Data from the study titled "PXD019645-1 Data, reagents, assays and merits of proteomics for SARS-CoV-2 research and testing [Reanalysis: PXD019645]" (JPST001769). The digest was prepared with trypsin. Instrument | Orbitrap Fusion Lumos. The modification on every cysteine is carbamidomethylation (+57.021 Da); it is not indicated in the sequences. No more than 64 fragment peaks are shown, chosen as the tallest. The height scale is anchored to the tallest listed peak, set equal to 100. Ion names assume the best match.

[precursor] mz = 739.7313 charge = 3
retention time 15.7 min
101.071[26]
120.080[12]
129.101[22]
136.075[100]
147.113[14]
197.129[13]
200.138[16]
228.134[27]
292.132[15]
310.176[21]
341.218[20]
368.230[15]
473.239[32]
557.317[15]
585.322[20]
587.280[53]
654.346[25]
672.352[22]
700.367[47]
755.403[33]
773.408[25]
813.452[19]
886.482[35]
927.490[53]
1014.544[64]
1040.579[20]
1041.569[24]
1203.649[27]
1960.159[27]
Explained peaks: immonium Q = 101.071; y1-H2O+ = 129.101; immonium Y = 136.075; y1+ = 147.113; internal LN-CO = 200.138; internal LN = 228.134; y2+ = 310.176; internal LNL = 341.218; y3+ = 473.239; b5+ = 585.322; y4+ = 587.280; b6-H2O+ = 654.346; b6+ = 672.352; y5+ = 700.367; b7-H2O+ = 755.403; b7+ = 773.408; y6+ = 813.452; b8+ = 886.482; y7+ = 927.490; b9+ = 1014.544; y8+ = 1040.579; y9+ = 1203.649
What it could be:
  KEDVISTLQYLNLINYYK | secure, 99%
PTMs: none | Elemental formula: C103H161N23O31 | Bonds covered: 13 of 17 | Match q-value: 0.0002 | Order not fixed by the main ion series: K1-I5